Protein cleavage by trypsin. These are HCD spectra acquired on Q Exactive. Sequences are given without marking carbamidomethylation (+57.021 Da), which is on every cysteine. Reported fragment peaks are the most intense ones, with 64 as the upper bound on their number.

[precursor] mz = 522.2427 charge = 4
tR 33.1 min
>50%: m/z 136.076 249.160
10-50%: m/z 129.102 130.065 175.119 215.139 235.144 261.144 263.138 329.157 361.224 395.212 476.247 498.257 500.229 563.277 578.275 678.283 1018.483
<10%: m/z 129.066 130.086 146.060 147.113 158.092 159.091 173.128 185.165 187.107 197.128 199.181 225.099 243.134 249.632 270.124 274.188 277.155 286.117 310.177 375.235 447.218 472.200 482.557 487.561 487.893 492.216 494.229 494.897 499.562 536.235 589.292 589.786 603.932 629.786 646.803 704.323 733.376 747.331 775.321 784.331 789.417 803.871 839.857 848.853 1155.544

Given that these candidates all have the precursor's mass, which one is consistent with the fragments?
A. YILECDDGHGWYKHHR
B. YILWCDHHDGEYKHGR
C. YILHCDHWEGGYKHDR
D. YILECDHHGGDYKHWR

D - YILECDHHGGDYKHWR.

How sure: 99%
Explained peaks: 136.08 immonium Y; 158.09 y1-NH3; 159.09 immonium W; 175.12 y1; 215.14 int. LE-CO; 243.13 int. LE; 249.16 a2; 249.63 y3^2; 277.16 b2; 395.21 y5^2; 498.26 y3; 578.28 y9^2; 603.93 y14^3; 646.80 y10^2; 704.32 y11^2; 775.32 y12-H2O^2; 784.33 y12^2; 789.42 y5; 839.86 y13-H2O^2; 848.85 y13^2; 1018.48 y8; 1155.54 y9